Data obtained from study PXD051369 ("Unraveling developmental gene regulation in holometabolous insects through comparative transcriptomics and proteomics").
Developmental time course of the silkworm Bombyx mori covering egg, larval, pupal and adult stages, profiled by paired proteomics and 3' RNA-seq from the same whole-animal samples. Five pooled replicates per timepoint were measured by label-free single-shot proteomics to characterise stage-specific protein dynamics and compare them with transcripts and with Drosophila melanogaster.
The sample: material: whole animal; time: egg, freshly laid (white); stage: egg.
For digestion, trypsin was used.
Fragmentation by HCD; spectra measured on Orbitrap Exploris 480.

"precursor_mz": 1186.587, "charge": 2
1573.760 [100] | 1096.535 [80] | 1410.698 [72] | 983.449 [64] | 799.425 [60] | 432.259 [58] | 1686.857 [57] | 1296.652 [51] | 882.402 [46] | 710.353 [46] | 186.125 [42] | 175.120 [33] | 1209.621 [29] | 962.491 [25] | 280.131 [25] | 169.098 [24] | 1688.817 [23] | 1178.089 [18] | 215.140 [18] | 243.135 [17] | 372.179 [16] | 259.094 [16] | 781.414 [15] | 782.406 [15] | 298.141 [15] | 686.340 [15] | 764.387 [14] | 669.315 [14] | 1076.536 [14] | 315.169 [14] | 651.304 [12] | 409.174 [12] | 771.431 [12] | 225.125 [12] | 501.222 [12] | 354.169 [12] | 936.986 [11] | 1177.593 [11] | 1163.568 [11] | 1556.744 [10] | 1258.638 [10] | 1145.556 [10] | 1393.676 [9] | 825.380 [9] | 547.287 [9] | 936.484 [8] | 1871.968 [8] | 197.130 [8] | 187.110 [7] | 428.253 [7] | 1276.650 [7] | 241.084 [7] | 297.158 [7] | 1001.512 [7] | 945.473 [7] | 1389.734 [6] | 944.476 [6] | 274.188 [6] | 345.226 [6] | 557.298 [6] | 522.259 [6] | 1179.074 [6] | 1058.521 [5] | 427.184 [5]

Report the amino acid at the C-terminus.
Arginine, symbol R.

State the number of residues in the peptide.
Length: 20 residues.

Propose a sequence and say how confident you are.
ELEEK[+57.0215]LYNSILTGDYDSAVR (0.90)

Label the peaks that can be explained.
- y1, 175.12
- a2, 215.14
- b2-H2O, 225.13
- internal EE-H2O, 241.08
- b2, 243.14
- internal EE, 259.09
- y2, 274.19
- internal EK[+57.0215]-H2O, 297.16
- internal EK[+57.0215], 315.17
- y3, 345.23
- b3-H2O, 354.17
- b3, 372.18
- internal EK[+57.0215]L, 428.25
- y4, 432.26
- b4, 501.22
- y5, 547.29
- internal LEEK[+57.0215], 557.30
- b5-NH3, 669.32
- b5, 686.34
- y6, 710.35
- a6, 771.43
- b6-H2O, 781.41
- b6-NH3, 782.41
- b6, 799.43
- y7, 825.38
- y8, 882.40
- y16(2+), 936.48
- y16(2+) 13C, 936.99
- b7-H2O, 944.48
- b7-H2O 13C, 945.47
- b7, 962.49
- y9, 983.45
- b8-H2O, 1058.52
- b8, 1076.54
- y10, 1096.54
- b9-H2O, 1145.56
- b9, 1163.57
- parent-H2O(2+), 1177.59
- parent-NH3(2+), 1178.09
- y11, 1209.62
- b10-H2O, 1258.64
- b10, 1276.65
- y12, 1296.65
- b11, 1389.73
- y13-NH3, 1393.68
- y13, 1410.70
- y14-NH3, 1556.74
- y14, 1573.76
- y15, 1686.86
- y16, 1871.97

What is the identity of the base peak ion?
The annotation at m/z 1573.760 is y14, which stands for the last 14 residues (YNSILTGDYDSAVR), charge 1+.